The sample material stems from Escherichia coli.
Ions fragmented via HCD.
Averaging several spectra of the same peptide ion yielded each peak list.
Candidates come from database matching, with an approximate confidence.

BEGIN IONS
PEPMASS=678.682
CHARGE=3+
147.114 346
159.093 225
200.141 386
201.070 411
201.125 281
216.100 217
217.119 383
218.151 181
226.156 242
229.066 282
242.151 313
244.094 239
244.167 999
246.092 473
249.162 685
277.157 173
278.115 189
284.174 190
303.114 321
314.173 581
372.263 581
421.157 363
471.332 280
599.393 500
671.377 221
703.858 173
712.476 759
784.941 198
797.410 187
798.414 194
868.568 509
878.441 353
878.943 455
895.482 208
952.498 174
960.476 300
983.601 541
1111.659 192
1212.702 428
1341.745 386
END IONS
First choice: MNGYNIETQDGVIQVKPK
Confidence in the match: 99%
Modified residues: none
Formula: C88H144N24O29S
Intensity explained: 58%
Cleavages seen: 14 of 17
Peak assignments: 244.167 [y2], 712.476 [y6], 372.263 [y3], 983.601 [y9], 868.568 [y8], 599.393 [y5], 246.092 [b2], 1212.702 [y11], 1341.745 [y12], 147.114 [y1], 303.114 [b3], 242.151 [int. IQ], 229.066 [b2-17], 471.332 [y4], 226.156 [y2-18], 244.094 [int. QD], 671.377 [y12^2], 216.100 [int. QD-28], 784.941 [y14^2], 1111.659 [y10], 278.115 [int. YN]